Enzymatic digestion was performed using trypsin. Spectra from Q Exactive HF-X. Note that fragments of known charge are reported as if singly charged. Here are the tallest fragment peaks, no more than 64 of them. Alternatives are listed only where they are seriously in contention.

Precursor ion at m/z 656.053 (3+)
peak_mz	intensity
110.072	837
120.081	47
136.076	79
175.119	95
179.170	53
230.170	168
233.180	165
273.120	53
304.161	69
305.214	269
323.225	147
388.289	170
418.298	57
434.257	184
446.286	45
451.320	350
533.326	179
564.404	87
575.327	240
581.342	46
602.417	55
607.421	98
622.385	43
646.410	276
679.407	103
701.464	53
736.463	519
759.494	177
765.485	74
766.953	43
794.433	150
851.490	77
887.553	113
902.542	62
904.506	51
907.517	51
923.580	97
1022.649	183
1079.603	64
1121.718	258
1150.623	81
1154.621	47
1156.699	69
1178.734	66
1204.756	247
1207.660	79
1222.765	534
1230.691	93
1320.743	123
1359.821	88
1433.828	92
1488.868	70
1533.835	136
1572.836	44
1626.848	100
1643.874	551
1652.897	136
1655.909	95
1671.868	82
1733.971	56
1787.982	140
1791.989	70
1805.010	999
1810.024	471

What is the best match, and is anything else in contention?
[TMTpro]-EVLLQVEDERK[TMTpro]
How sure: near certain

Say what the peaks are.
305.214: intact tag
434.257: b1
451.320: y1
533.326: b2
607.421: y2
646.410: b3
736.463: y3
759.494: b4
766.953: y10 2+
851.490: y4
887.553: b5
1079.603: y6
1207.660: y7
1230.691: b8
1320.743: y8
1433.828: y9